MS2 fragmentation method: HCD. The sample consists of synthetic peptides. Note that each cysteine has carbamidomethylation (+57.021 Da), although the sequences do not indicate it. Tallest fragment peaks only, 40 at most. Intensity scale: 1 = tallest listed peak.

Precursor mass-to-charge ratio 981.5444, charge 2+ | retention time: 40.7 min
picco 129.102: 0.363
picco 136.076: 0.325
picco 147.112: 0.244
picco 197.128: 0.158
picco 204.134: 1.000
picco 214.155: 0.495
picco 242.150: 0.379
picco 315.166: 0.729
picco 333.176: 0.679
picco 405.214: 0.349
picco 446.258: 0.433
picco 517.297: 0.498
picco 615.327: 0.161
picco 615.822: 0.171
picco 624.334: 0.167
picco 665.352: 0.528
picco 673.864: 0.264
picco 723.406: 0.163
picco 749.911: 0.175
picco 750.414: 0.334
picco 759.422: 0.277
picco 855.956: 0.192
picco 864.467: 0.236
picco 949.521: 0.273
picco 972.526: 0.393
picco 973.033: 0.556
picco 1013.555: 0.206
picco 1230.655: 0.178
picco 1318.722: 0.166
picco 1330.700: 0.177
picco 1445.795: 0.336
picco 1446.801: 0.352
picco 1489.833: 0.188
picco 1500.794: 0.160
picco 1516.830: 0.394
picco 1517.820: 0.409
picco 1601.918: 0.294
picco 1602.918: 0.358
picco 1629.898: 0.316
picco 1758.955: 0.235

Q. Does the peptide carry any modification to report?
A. No.

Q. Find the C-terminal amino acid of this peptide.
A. K (lysine).

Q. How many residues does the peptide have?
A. A total of 17 residues.

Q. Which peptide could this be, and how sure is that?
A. QLYFLQRPSNVVAIEGK, 99%

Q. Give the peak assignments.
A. y2 at 204.134, y3-H2O at 315.166, y3 at 333.176, prec-NH3++ at 973.033, b11-NH3++ at 665.352, y5 at 517.297, a2 at 214.155, y4 at 446.258, b13 at 1516.830, prec-H2O++ at 972.526, b2 at 242.150, y1-H2O at 129.102, a14 iso1 at 1602.918, b12 iso1 at 1446.801, b3 at 405.214, b12 at 1445.795, b13-NH3++ at 750.414, imm(Y) at 136.076, b14 at 1629.898, a14 at 1601.918, b7 at 949.521, b11++ at 673.864, y1 at 147.112, b15 at 1758.955, y10 at 1013.555, b13-H2O++ at 749.911, b10-NH3++ at 615.822, b10++ at 624.334, b12++ at 723.406, b10-H2O++ at 615.327